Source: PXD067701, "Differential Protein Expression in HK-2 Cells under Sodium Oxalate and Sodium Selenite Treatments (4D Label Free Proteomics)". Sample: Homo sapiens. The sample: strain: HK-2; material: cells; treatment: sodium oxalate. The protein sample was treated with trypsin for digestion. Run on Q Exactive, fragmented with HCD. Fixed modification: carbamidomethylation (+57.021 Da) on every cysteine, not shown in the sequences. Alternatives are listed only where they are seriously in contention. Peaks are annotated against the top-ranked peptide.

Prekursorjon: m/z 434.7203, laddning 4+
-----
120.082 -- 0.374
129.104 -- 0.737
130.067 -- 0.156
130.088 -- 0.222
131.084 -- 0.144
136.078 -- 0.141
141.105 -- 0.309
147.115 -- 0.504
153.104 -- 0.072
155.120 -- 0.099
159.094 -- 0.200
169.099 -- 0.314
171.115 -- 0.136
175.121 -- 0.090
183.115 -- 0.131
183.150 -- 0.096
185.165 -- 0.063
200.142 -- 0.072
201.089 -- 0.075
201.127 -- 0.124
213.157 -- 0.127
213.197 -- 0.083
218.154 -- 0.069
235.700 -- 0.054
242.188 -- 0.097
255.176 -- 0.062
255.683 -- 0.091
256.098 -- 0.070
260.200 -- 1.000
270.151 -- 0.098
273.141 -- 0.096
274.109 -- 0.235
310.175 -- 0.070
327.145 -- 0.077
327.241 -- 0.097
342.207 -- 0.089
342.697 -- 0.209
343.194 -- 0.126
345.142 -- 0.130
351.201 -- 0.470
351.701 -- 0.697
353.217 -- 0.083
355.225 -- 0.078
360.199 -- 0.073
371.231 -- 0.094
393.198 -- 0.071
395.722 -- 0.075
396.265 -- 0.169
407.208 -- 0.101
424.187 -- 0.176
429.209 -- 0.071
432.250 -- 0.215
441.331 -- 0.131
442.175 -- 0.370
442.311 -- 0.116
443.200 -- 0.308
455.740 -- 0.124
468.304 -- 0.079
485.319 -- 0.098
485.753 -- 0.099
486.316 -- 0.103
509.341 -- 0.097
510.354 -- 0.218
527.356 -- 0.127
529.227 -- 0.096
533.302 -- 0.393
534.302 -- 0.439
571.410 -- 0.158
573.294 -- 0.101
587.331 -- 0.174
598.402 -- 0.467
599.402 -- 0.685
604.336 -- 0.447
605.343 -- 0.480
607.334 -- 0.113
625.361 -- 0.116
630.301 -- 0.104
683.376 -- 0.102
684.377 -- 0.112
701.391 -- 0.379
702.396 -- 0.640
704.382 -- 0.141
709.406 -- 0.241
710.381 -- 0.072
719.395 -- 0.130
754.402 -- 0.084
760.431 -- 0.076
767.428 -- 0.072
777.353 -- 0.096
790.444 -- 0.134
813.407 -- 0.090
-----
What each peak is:
y1 147.12
y2 218.15
y5 605.34
y7 719.40
y7 2+ 360.20
y8 790.44
y8 2+ 395.72
b3 345.14
y1-H2O 129.10
y1-NH3 130.09
y2-H2O 200.14
y2-NH3 201.13
W immonium 159.09
Best candidate: QTDMAVNWAGGLHHAK (30%) / something unlisted (70%)